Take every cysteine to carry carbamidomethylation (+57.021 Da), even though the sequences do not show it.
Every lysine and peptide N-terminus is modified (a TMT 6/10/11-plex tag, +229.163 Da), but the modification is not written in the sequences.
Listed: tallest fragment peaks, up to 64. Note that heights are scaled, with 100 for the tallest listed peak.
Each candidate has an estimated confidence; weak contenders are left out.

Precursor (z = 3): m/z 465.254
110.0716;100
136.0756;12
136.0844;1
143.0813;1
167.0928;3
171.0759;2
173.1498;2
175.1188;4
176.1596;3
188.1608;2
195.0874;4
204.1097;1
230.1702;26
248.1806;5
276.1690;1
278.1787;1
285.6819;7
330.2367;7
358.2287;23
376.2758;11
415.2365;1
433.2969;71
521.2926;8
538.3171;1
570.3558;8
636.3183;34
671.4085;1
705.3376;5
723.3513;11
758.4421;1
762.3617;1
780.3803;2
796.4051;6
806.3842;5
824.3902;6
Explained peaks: {"H immonium": 110.0716, "Y immonium": 136.0756, "int(HG-CO)": 167.0928, "int(HG)": 195.0874, "cleaved tag": 230.1702, "y3++": 285.6819, "a1": 330.2367, "b1": 358.2287, "y1": 376.2758, "y2": 433.2969, "b2": 521.2926, "y3": 570.3558, "b3": 636.3183, "y4": 671.4085, "b4-H2O": 705.3376, "b4": 723.3513, "y5": 758.4421, "b5-H2O": 806.3842}
Putative peptide: QYDSTHGK (0.99)
Modifications: only the fixed ones | Formula: C55[13C]8H98N14[15N]2O19 | Theoretical neutral mass: 1392.7403 Da | Matched intensity: 90% | Backbone bonds with an ion: 7 of 7 | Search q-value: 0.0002 | Protein's organism: Homo sapiens | Peptide ends: one end was not made by the enzyme | Stretches of unproven order: none

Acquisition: Sample from Homo sapiens. The sample: material: lysate mix of HEK293, K-562, HepG2 cells and placenta; method: kinobeads pull-down, TMT labelled. The digest was prepared with trypsin.